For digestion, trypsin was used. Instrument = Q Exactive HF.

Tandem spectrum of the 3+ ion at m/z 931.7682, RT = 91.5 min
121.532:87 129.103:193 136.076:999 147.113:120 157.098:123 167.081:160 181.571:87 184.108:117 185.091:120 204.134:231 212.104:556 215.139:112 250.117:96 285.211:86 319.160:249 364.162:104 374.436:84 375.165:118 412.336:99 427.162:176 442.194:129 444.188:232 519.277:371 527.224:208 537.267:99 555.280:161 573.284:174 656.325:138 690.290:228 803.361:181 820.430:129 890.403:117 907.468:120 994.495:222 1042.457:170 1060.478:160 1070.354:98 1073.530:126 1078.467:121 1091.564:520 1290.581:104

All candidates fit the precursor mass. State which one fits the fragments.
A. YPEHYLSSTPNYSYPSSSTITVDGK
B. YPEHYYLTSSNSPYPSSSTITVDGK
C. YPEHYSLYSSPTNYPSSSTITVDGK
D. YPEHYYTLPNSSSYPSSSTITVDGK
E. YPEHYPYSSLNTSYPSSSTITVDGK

YPEHYLSSTPNYSYPSSSTITVDGK, choice A. b and y ions with a match: 13 for A, 10 for B, 11 for C, 10 for D and 10 for E.

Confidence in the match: 99%
Identified fragments: 129.103 y1-H2O, 136.076 imm. Y, 147.113 y1, 157.098 int. PS-CO, 167.081 int. PS-H2O, 184.108 int. PN-CO, 185.091 int. PS, 204.134 y2, 212.104 int. PN, 215.139 int. TI, 319.160 y3, 364.162 int. PEH, 375.165 int. PNY, 519.277 y5, 527.224 b4, 537.267 y11-H2O^2, 573.284 int. PSSSTI, 690.290 b5, 803.361 b6, 820.430 y8, 890.403 b7, 907.468 y9, 994.495 y10, 1060.478 b9-H2O, 1073.530 y11-H2O, 1078.467 b9, 1091.564 y11